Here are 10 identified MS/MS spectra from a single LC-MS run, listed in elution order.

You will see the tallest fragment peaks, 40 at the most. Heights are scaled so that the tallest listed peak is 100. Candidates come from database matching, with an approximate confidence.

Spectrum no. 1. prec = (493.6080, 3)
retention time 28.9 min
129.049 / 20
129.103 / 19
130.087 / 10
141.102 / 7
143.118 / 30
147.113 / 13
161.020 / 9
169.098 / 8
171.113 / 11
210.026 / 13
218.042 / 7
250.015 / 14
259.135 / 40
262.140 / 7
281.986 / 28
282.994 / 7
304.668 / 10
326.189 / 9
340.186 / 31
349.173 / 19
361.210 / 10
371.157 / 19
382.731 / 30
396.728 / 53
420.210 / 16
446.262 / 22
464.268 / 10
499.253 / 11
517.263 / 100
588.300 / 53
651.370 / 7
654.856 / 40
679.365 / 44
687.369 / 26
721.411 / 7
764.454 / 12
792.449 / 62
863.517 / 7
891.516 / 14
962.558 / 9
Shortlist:
1) AVHRGSALVAPASDK (99%)
Organism: Mus musculus
Identified fragments: 129.10 -> y1-18; 130.09 -> y1-17; 141.10 -> int. AP-28; 143.12 -> a2; 147.11 -> y1; 169.10 -> int. AP; 171.11 -> b2; 259.14 -> y5^2; 262.14 -> y2; 304.67 -> b6^2; 340.19 -> b7^2; 349.17 -> y3; 371.16 -> int. PASD; 396.73 -> b8^2; 420.21 -> y4; 446.26 -> b9^2; 499.25 -> y5-18; 517.26 -> y5; 588.30 -> y6; 651.37 -> a7; 654.86 -> y13^2; 679.37 -> b7; 687.37 -> y7; 764.45 -> a8; 792.45 -> b8; 863.52 -> a9; 891.52 -> b9; 962.56 -> b10

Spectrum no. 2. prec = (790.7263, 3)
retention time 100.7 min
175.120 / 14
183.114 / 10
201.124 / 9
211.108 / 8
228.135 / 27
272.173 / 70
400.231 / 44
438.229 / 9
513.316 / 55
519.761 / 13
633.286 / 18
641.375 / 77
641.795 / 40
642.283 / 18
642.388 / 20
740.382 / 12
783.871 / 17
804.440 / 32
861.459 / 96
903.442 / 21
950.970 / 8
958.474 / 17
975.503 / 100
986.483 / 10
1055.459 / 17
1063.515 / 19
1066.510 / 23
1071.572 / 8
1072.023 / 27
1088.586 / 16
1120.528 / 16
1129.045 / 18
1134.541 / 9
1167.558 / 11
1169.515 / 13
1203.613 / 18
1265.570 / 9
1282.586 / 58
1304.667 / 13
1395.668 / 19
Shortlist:
1) INNQNRYYTDLNGYQIQPR (99%)
Organism: Mus musculus
Identified fragments: 175.12 -> y1; 211.11 -> b2-17; 228.14 -> b2; 272.17 -> y2; 400.23 -> y3; 513.32 -> y4; 633.29 -> b10-17^2; 641.38 -> y5; 641.80 -> b10^2; 740.38 -> b6; 783.87 -> b13^2; 804.44 -> y6; 861.46 -> y7; 903.44 -> b7; 950.97 -> y15^2; 958.47 -> y8-17; 975.50 -> y8; 1063.52 -> y17-17^2; 1066.51 -> b8; 1072.02 -> y17^2; 1088.59 -> y9; 1120.53 -> y18-17^2; 1129.05 -> y18^2; 1167.56 -> b9; 1203.61 -> y10; 1282.59 -> b10; 1304.67 -> y11; 1395.67 -> b11

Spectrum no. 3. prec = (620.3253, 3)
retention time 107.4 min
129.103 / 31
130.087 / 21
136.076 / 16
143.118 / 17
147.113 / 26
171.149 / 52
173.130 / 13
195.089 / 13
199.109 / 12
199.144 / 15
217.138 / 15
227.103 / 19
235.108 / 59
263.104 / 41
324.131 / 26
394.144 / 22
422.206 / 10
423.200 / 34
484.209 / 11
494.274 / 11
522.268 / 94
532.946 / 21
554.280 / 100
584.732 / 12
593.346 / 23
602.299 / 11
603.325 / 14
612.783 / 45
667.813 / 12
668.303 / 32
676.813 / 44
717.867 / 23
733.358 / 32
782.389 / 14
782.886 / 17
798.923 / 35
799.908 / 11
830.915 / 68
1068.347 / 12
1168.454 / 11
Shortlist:
1) VVPEEQLEAETM[Oxidation]RIAK (90%)
Organism: Mus musculus
Identified fragments: 129.10 -> y1-18; 130.09 -> y1-17; 147.11 -> y1; 171.15 -> a2; 199.14 -> b2; 554.28 -> b5; 717.87 -> y12^2; 782.39 -> y13^2; 782.89 -> y13^2 isotope; 830.92 -> y14^2

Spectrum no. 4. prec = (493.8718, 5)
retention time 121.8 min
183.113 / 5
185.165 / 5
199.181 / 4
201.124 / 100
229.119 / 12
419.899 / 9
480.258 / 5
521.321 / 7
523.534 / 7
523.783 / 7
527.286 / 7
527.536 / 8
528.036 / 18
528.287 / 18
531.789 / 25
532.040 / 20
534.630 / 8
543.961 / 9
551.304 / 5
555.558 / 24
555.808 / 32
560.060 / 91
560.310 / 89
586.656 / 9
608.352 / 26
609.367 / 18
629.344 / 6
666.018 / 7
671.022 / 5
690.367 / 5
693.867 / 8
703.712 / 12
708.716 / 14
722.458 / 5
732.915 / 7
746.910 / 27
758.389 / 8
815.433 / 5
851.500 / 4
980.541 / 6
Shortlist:
1) DILLRPELEELRNEHSARFK (90%)
Organism: Mus musculus
Identified fragments: 201.12 -> a2; 229.12 -> b2; 419.90 -> y10^3; 521.32 -> y4; 608.35 -> y5; 629.34 -> y10^2; 671.02 -> y16^3; 693.87 -> y11^2; 708.72 -> y17^3; 758.39 -> y12^2

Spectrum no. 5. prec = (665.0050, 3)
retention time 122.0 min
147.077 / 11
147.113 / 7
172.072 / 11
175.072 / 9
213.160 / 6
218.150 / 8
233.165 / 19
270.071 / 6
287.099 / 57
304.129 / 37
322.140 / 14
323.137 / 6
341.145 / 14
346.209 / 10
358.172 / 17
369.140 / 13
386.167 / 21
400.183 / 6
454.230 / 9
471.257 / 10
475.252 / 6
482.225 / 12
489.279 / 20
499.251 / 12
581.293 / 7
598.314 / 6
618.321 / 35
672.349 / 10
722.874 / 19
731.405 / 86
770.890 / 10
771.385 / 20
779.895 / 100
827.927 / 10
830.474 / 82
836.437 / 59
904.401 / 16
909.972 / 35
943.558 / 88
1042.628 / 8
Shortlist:
1) SSFINTLRGIGNEEEGAAK (99%)
Organism: Mus musculus
Identified fragments: 147.08 -> a2; 147.11 -> y1; 172.07 -> int. GN; 175.07 -> b2; 218.15 -> y2; 304.13 -> b3-18; 322.14 -> b3; 346.21 -> y4; 475.25 -> y5; 672.35 -> y13^2; 722.87 -> y14^2; 770.89 -> y15-18^2; 771.39 -> y15-17^2; 779.90 -> y15^2; 827.93 -> y16-17^2; 836.44 -> y16^2; 904.40 -> y9; 909.97 -> y17^2

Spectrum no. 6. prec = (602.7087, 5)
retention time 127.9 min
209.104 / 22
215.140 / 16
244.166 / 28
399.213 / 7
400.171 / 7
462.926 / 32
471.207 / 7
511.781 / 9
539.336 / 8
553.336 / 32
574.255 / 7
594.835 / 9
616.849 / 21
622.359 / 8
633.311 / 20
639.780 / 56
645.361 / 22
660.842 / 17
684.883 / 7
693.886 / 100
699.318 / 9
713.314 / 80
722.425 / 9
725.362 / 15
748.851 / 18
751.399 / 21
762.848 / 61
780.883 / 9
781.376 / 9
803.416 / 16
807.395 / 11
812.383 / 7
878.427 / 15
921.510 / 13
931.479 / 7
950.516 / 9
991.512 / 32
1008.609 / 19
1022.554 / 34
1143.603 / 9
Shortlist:
1) HAYGDQYRATDFVVPGPGKVEITYTPK (90%)
Organism: Mus musculus
Identified fragments: 209.10 -> b2; 215.14 -> int. IT; 244.17 -> y2; 462.93 -> y13^3; 616.85 -> y11^2; 639.78 -> b11^2; 645.36 -> y12^2; 684.88 -> y13-18^2; 693.89 -> y13^2; 713.31 -> b12^2; 762.85 -> b13^2; 812.38 -> b14^2; 950.52 -> y8

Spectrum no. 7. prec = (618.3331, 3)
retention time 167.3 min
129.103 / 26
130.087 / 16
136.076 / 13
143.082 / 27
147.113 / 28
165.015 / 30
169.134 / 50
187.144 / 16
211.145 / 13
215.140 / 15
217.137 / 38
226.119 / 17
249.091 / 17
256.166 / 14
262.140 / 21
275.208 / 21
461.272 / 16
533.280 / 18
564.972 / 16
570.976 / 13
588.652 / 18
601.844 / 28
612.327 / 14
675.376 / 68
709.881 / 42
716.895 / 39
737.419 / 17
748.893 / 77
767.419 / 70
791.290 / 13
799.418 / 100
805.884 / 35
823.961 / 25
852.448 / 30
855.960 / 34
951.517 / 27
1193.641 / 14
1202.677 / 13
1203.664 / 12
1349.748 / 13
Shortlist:
1) AALTM[Oxidation]FSTIIRQELDK (90%)
Organism: Mus musculus
Identified fragments: 129.10 -> y1-18; 130.09 -> y1-17; 143.08 -> b2; 147.11 -> y1; 187.14 -> int. LT-28; 215.14 -> int. LT; 249.09 -> int. TM[Oxidation]; 256.17 -> b3; 262.14 -> y2; 533.28 -> y13^3; 570.98 -> y14^3; 601.84 -> y10^2; 612.33 -> precursor-18^3; 716.90 -> y12-64^2; 748.89 -> y12^2; 767.42 -> y13-64^2; 799.42 -> y13^2; 823.96 -> y14-64^2; 855.96 -> y14^2; 1202.68 -> y10; 1203.66 -> b11-18

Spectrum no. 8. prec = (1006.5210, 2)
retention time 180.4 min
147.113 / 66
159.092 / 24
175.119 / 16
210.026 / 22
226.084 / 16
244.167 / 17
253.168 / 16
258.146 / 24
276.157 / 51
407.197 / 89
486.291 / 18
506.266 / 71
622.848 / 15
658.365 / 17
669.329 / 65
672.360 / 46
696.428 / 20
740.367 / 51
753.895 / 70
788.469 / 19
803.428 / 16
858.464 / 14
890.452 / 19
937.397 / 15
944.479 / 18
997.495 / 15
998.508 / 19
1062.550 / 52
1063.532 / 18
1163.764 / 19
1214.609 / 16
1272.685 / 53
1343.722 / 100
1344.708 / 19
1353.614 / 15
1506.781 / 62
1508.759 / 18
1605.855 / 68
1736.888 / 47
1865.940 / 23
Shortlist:
1) LRLLYEC[Carbamidomethyl]NPIAYVMEK (99%)
Identified fragments: 147.11 -> y1; 253.17 -> b2-17; 258.15 -> y2-18; 276.16 -> y2; 407.20 -> y3; 506.27 -> y4; 669.33 -> y5; 672.36 -> b11^2; 740.37 -> y6; 753.90 -> b12^2; 788.47 -> b6; 803.43 -> b13^2; 1062.55 -> b8; 1272.69 -> b10; 1343.72 -> b11; 1353.61 -> y11; 1506.78 -> b12; 1605.86 -> b13; 1736.89 -> b14; 1865.94 -> b15

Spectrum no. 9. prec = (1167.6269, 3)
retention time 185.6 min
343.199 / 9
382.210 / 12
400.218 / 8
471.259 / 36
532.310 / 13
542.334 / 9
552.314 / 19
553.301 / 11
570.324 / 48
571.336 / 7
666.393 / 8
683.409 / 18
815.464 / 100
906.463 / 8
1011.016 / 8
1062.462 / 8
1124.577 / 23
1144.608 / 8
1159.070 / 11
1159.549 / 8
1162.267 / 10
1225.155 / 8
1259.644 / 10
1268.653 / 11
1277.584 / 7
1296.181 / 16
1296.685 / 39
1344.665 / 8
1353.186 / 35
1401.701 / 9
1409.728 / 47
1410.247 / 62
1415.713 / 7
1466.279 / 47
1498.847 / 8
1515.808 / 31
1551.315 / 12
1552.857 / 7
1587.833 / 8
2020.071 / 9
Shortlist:
1) NITAAVIINGSISNIGGNLQYKDETVPSVGINTK (90%)
Identified fragments: 343.20 -> int. TAAV; 382.21 -> b4-18; 400.22 -> b4; 471.26 -> b5; 532.31 -> y5; 552.31 -> b6-18; 553.30 -> b6-17; 570.32 -> b6; 666.39 -> b7-17; 683.41 -> b7; 815.46 -> y8; 1144.61 -> y11; 1159.07 -> y22-17^2; 1259.64 -> y12; 1296.18 -> y25^2; 1296.69 -> y25^2 isotope; 1344.67 -> y26-17^2; 1353.19 -> y26^2; 1409.73 -> y27^2; 1466.28 -> y28^2; 1515.81 -> y29^2; 1551.32 -> y30^2

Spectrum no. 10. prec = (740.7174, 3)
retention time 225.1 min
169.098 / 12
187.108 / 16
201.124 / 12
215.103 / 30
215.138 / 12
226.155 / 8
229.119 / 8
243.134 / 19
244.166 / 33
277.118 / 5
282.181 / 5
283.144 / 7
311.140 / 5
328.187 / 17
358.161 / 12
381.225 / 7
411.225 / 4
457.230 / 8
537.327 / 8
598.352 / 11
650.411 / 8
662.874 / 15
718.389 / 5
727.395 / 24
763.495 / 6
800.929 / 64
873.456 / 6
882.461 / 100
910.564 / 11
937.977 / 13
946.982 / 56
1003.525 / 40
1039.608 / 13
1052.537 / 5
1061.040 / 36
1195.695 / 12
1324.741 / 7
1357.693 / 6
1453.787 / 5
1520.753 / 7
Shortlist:
1) VDLEYFEEGVEFLLRHPK (99%)
Organism: Mus musculus
Identified fragments: 187.11 -> a2; 201.12 -> int. DL-28; 215.10 -> b2; 215.14 -> int. LE-28; 226.16 -> y2-18; 229.12 -> int. DL; 243.13 -> int. LE; 244.17 -> y2; 277.12 -> int. FE; 283.14 -> int. YF-28; 311.14 -> int. YF; 328.19 -> b3; 358.16 -> int. DLE; 381.23 -> y3; 457.23 -> b4; 537.33 -> y4; 598.35 -> y10^2; 650.41 -> y5; 662.87 -> y11^2; 718.39 -> y12-18^2; 727.40 -> y12^2; 763.50 -> y6; 800.93 -> y13^2; 873.46 -> y14-18^2; 882.46 -> y14^2; 910.56 -> y7; 937.98 -> y15-18^2; 946.98 -> y15^2; 1003.53 -> y16^2; 1039.61 -> y8; 1061.04 -> y17^2; 1195.70 -> y10; 1324.74 -> y11; 1453.79 -> y12

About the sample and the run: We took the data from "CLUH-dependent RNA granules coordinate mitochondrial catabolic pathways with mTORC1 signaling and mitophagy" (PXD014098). Taxon: Mus musculus. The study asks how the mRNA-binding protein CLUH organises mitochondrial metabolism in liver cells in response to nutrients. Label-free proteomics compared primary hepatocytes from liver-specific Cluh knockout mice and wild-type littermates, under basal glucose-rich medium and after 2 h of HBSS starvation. Protease: trypsin. Mass spectrometer: Q Exactive. Fragmentation method: HCD.